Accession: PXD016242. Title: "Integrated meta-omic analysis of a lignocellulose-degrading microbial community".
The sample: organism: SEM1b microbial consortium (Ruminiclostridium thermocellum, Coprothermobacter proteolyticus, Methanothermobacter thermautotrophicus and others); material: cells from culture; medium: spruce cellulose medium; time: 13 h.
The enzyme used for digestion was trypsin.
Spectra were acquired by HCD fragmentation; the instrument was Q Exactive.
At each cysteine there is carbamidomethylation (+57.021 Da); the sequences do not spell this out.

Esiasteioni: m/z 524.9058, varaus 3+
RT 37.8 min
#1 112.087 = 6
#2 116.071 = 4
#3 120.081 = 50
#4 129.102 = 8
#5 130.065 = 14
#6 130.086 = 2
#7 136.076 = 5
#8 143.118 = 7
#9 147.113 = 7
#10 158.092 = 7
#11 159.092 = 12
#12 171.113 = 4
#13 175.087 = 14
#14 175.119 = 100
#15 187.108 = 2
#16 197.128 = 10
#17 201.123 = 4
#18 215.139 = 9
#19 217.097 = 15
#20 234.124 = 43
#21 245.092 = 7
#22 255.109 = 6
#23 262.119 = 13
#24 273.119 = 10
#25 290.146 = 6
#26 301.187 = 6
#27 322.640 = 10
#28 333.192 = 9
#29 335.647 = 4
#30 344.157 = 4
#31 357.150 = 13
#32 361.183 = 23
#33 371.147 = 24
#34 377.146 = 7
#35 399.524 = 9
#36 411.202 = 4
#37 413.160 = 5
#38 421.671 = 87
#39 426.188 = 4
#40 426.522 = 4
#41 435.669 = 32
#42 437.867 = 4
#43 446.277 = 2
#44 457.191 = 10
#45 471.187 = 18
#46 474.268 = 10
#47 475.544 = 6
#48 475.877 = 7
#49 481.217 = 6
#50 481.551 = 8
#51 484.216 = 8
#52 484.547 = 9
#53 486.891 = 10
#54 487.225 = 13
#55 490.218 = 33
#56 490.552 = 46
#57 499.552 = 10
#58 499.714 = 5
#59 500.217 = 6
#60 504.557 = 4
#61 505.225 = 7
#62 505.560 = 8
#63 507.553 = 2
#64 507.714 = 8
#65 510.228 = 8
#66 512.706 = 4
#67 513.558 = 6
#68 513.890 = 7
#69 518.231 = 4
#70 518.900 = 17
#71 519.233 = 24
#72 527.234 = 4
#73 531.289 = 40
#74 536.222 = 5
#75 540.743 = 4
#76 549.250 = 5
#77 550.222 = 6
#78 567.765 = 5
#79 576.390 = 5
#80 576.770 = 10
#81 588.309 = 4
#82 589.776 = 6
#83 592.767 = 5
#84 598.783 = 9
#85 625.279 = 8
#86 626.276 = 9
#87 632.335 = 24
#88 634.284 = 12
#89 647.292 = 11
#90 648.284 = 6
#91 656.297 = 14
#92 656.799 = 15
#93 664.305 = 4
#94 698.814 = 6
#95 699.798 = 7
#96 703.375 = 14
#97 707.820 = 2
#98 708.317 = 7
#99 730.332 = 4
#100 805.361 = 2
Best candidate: NFDVLNEATGLADR + a calcium ion in place of two protons (+37.947 Da) (site open)
Conf.: 0.90
Taxon: Acetivibrio thermocellus
Observed mass: 1571.696 Da
Peak identities:
| m/z | ion |
|---|---|
| 175.119 | y1 |
| 290.146 | y2 |
| 361.183 | y3 |
| 474.268 | y4 |
| 531.289 | y5 |
| 632.335 | y6 |
| 703.375 | y7 |
| 549.250 | y10 2+ |
| 598.783 | y11 2+ |
| 399.524 | y11 3+ |
| 656.297 | y12 2+ |
| 437.867 | y12 3+ |
| 486.891 | y13 3+ |
| 262.119 | b2 |
| 377.146 | b3 |
| 158.092 | y1-NH3 |
| 273.119 | y2-NH3 |
| 344.157 | y3-NH3 |
| 589.776 | y11-H2O 2+ |
| 647.292 | y12-H2O 2+ |
| 245.092 | b2-NH3 |
| 234.124 | a2 |
| 518.900 | p-H2O 3+ |
| 519.233 | p-NH3 3+ |
| 112.087 | R-NH3 immonium |
| 120.081 | F immonium |
| 487.225 | y13 3+ isotope |
| 656.799 | y12 2+ isotope |